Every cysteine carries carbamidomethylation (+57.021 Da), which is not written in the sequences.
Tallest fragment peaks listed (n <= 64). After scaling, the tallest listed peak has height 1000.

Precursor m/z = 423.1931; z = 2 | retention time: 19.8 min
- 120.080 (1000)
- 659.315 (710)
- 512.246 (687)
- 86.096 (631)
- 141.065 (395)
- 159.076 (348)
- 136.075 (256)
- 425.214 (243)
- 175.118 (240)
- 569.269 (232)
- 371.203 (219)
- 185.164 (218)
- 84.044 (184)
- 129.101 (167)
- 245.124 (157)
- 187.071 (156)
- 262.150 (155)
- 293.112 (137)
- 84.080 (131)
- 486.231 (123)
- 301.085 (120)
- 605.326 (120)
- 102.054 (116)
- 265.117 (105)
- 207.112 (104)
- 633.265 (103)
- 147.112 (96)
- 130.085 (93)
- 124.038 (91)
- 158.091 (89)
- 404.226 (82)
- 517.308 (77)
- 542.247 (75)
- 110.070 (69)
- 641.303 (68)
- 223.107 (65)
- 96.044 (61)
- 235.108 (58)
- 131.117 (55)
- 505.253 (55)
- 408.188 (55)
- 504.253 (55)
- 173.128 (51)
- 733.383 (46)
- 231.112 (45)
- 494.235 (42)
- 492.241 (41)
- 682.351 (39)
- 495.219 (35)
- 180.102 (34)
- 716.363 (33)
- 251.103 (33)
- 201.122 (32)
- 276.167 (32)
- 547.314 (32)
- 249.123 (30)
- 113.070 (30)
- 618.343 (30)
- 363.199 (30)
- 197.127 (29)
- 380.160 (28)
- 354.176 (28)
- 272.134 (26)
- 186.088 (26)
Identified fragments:
y1+	175.118
y2+	262.150
y3+	425.214
y4+	512.246
y5+	659.315
b2+	187.071
y1-NH3+	158.091
y2-NH3+	245.124
y3-NH3+	408.188
y4-H2O+	494.235
y4-NH3+	495.219
y5-H2O+	641.303
a2+	159.076
int(FS-CO)	207.112
int(SY-CO)	223.107
int(FS)	235.108
int(SY)	251.103
imm. E-H2O	84.044
imm. E	102.054
imm. F	120.080
imm. Y	136.075
Candidate: GEFSYSR [0.99]
Formula: C37H52N10O13 | Calculated mass: 844.3715 Da | Explained intensity: 54% | Bond coverage: 5 of 6 | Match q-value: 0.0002 | From protein: Protein THYLAKOID FORMATION 1 (KIW84_057457, A0A9D5AMM8) | Protein positions: 198-204 | Neutral mass: 844.372 Da | Residues the ladder does not order: G1-E2
Another precursor seems to contribute: IQLETSR (2+, m/z 423.74): y3+ 363.199, y4+ 492.241, y5+ 605.326, y6+ 733.383

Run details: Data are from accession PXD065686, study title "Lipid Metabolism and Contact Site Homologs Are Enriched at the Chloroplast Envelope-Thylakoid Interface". Origin (species): Lathyrus oleraceus. Protein cleavage by trypsin. Run on Orbitrap Eclipse.